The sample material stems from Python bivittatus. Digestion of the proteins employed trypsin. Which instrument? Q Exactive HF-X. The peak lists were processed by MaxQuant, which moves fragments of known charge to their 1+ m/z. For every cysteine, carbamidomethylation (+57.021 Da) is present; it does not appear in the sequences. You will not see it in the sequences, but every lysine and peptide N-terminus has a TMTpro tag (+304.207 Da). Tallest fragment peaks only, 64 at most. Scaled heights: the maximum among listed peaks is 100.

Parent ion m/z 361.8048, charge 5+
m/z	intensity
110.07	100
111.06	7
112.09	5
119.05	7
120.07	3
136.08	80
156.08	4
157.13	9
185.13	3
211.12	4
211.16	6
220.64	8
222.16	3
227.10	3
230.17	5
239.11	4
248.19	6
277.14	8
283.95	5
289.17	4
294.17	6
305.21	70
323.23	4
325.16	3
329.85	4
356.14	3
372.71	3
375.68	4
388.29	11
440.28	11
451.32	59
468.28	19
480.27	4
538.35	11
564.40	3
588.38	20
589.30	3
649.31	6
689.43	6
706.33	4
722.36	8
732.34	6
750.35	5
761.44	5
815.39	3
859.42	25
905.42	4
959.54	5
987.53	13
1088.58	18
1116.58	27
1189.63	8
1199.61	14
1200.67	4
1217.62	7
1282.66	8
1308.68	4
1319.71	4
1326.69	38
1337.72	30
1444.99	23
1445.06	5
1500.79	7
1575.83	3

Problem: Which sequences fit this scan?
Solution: YHRPEETHK (confident)

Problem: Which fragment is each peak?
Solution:
ion	m/z
imm. H	110.07
imm. R-NH3	112.09
imm. Y	136.08
internal TH-CO	211.12
internal PE	227.10
internal TH	239.11
b2-H2O++	294.17
cleaved tag	305.21
b5+++	329.85
internal PEE	356.14
b3-NH3++	372.71
a1	440.28
y1	451.32
b1	468.28
y2	588.38
y3	689.43
b3	761.44
a5	959.54
b5	987.53
a6	1088.58
b6	1116.58
a7	1189.63
b7-H2O	1199.61
y7	1200.67
b7	1217.62
y8-H2O	1319.71
y8	1337.72

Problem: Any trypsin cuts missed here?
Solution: None were missed.

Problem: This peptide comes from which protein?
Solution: Cell division cycle and apoptosis regulator protein 1 (CCAR1, A0A9F2KU87), residues 548 to 556.